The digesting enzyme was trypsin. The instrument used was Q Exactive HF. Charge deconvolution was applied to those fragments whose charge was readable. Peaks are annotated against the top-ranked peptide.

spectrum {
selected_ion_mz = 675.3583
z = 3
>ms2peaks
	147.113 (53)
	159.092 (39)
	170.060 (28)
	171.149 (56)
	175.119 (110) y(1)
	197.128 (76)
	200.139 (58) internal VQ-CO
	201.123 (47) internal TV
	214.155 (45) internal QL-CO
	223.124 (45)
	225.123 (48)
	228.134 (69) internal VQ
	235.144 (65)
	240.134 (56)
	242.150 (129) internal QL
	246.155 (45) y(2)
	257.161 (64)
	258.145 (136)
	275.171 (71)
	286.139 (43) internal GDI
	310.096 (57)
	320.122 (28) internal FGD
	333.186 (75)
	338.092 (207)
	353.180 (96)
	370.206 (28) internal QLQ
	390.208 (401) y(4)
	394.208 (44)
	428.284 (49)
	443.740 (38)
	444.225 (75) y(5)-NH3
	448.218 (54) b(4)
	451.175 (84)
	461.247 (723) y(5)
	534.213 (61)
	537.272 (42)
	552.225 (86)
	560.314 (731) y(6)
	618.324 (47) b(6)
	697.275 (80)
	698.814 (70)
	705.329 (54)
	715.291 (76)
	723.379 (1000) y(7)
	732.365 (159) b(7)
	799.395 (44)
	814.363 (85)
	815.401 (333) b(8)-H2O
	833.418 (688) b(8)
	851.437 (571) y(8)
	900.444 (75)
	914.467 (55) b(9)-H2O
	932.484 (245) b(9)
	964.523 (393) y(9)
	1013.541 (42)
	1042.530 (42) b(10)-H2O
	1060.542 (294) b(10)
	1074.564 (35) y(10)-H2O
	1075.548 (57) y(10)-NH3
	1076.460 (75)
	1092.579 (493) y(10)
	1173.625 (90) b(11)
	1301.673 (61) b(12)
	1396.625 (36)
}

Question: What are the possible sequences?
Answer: KFGDIGNTVQLQYVAGSAR (confidence 99%)

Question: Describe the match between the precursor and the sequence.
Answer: Since the calculated m/z is 675.3568, the error works out to +2.2 ppm.

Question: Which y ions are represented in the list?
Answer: y1, y2, y4, y5, y6, y7, y8, y9 and y10.